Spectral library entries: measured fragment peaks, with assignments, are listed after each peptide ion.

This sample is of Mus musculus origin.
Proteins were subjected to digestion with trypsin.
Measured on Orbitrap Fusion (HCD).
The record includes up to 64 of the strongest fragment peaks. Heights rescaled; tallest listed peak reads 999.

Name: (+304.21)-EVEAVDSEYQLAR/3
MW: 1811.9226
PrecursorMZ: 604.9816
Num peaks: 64
102.055 110 E immonium
110.071 76
136.076 159 Y immonium
143.118 59
158.092 34 y1-NH3
173.493 40
173.502 164
175.119 176 y1
215.102 61 VD internal
217.082 54 SE internal
229.130 36 y2-NH3
230.170 71
246.156 106 y2
292.130 83 YQ internal
305.215 78 whole tag
314.099 72 DSE-H2O internal
331.689 53
332.109 43 DSE internal
359.241 109 y3
367.206 48
388.289 36
418.300 131
434.258 343 b1
451.321 149
470.273 59 y4-NH3
487.300 194 y4
505.332 65 a2
517.368 97
533.327 376 b2
539.315 36
540.318 40
579.380 66
590.385 38
630.453 56
634.376 46 a3
650.363 482 y5
661.368 91
662.370 999 b3
692.465 90
705.412 117 a4
715.398 37 b4-H2O
732.405 62
733.407 956 b4
758.513 53
761.396 50 y6-H2O
779.406 152 y6
791.534 129
832.476 89 b5
848.425 35 y7-H2O
866.439 491 y7
947.504 77 b6
963.454 119 y8-H2O
964.442 46 y8-NH3
981.466 802 y8
1016.521 45 b7-H2O
1046.697 34
1047.692 104
1048.689 134
1051.698 74
1052.702 77
1053.708 118
1080.535 104 y9
1151.571 51 y10
1163.583 55 b8
Confidence: confident

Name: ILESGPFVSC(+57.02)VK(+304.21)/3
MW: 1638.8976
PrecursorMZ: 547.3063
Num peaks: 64
105.066 61
110.071 472
120.081 98 F immonium
155.082 45
173.501 190
199.181 179 a2
213.033 38
217.134 87
220.075 25
223.156 33
227.176 81 b2
230.170 70
232.112 75
243.135 25
245.129 85
248.070 50
251.151 66
256.129 32
266.125 28
274.690 41
302.150 45 GPF internal
305.215 85 whole tag
358.723 56
361.188 47
369.734 26
370.724 39
371.172 51
376.252 52
378.739 76
383.731 81
388.289 63
389.183 34 SGPF internal
392.736 210
433.274 88
449.279 68
450.318 48
451.321 999 y1
461.207 24
461.305 41
470.239 30
472.220 46
488.251 30
500.216 27
500.272 54 b5
505.820 45
518.363 43
550.390 331 y2
562.353 43
574.391 53
579.380 153
597.329 33 b6
603.377 27
619.412 29
629.396 93
631.312 30
647.406 248
679.379 49
682.400 31
710.421 109 y3
726.383 28 b7-H2O
744.395 70 b7
784.464 31
797.453 204 y4
896.524 24 y5
Confidence: confident

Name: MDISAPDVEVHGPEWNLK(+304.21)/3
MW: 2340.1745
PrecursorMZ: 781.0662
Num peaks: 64
104.053 261 M immonium
110.072 184 H immonium
120.081 134
159.077 96
159.092 101 W immonium
173.494 182
173.504 196
174.059 112
183.113 113
201.070 185
201.124 392
213.088 356
215.103 154
219.080 244 a2
229.119 157
230.171 182
233.181 98
247.075 999 b2
273.091 149
284.125 103 APD internal
298.141 161
305.215 128 whole tag
312.157 227 PDV internal
360.160 91 b3
369.178 115
382.195 114
387.134 113
388.289 97
429.182 187 b4-H2O
441.199 407 PDVE internal
451.322 779 y1
508.344 674
540.268 185 PDVEV internal
564.407 267 y2
621.427 202
642.857 298 y8²⁺
643.359 371 y8²⁺ M+1
649.333 103
652.327 96
664.314 333
677.327 101 PDVEVH internal
678.451 253 y3
736.454 156
763.381 245
864.529 153 y4
865.509 98
878.409 769
912.487 217 y13²⁺
912.988 534
974.528 97
977.478 236
992.022 142
994.539 153
1090.625 310 y6
1092.505 183
1147.648 401 y7
1232.565 182
1250.573 104
1284.707 161 y8
1285.707 187 y8 M+1
1401.777 129
1404.783 90
1405.796 94
1406.800 125
Confidence: confident